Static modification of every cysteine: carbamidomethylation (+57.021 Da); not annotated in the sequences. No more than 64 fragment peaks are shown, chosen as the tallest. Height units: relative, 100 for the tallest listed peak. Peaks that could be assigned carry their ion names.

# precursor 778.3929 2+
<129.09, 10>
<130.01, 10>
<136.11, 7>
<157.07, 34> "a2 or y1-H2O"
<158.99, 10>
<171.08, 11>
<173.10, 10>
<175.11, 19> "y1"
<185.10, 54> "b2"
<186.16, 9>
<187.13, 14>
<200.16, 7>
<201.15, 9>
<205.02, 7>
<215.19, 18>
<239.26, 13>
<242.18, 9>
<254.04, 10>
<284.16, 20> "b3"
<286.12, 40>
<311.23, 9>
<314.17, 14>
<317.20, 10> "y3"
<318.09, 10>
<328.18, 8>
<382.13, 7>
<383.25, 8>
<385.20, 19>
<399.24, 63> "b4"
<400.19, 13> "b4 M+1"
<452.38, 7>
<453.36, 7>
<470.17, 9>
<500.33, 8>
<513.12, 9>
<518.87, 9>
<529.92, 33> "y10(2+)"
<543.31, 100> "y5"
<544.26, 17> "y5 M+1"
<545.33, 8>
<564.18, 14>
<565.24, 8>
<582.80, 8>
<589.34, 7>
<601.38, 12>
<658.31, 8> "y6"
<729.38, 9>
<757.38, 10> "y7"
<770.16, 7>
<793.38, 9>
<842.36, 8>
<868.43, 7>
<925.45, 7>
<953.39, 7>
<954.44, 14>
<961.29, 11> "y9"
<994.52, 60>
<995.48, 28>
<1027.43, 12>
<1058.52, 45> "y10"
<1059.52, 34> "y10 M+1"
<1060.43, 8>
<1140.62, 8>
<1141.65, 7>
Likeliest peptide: ALVDVPGM(ox)VDPEAAR - secure, 99%
PTMs: oxidation on M8 | Chemical formula: C66H110N18O23S | Monoisotopic mass: 1554.7712 Da | Error: +0.0 ppm | Matched intensity: 45% | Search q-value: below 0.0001 | Protein: Transcriptional regulator-like protein (MSMEI_3798, I7GAS5) | Position in protein: 98-112 | Protein's organism: Mycolicibacterium smegmatis | Stretches of unproven order: A1-L2, G7-M8, P11-E12

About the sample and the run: The analysed material came from Mycolicibacterium smegmatis. Sample details: material: whole cells; medium: Middlebrook 7H9; time: mid-exponential phase (OD600 0.8); genotype: nagA deletion mutant. The digesting enzyme was trypsin. Mass spectrometer: Orbitrap Fusion. Low-resolution MS/MS; allow 0.5 m/z on fragment masses.